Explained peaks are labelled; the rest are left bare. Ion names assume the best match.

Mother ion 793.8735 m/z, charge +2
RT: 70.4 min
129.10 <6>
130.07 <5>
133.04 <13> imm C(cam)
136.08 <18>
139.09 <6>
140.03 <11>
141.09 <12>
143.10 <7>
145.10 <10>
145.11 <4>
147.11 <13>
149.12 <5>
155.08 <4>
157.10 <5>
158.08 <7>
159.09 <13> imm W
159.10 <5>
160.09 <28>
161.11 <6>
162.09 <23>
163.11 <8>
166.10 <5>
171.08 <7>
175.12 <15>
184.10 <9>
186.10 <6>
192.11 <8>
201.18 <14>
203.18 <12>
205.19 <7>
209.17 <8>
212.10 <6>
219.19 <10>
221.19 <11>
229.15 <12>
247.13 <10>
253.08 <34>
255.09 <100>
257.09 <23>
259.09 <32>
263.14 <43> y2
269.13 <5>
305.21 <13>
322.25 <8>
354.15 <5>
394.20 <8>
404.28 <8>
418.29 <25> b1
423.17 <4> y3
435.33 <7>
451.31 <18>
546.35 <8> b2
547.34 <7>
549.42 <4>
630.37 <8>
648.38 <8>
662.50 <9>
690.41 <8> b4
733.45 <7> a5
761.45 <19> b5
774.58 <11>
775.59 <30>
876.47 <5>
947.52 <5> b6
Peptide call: (+304.21)-LQSGAWGC(+57.02)C(+57.02)PF [99%]
Mods: an iTRAQ 8-plex tag on the N-terminus, carbamidomethylation on C8 and carbamidomethylation on C9 | Chemical formula: C63[13C]7H103N18[15N]O19S2 | Calculated monoisotopic mass: 1585.7324 Da | Source protein: Progranulin (GRN, P28799) | Protein positions: 299-309 | Measured neutral mass: 1585.732 Da | Specificity: one end was not made by the enzyme | Order not fixed by the main ion series: S3-G4, G7-C8, P10-F11

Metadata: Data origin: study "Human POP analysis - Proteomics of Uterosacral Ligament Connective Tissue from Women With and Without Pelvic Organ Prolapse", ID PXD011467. Source species: Homo sapiens. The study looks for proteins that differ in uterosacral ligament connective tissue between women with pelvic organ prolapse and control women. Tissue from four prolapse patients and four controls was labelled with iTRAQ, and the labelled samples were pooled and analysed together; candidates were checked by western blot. The sample: material: uterosacral ligament connective tissue. Protease used: trypsin. Instrument for these spectra: Q Exactive.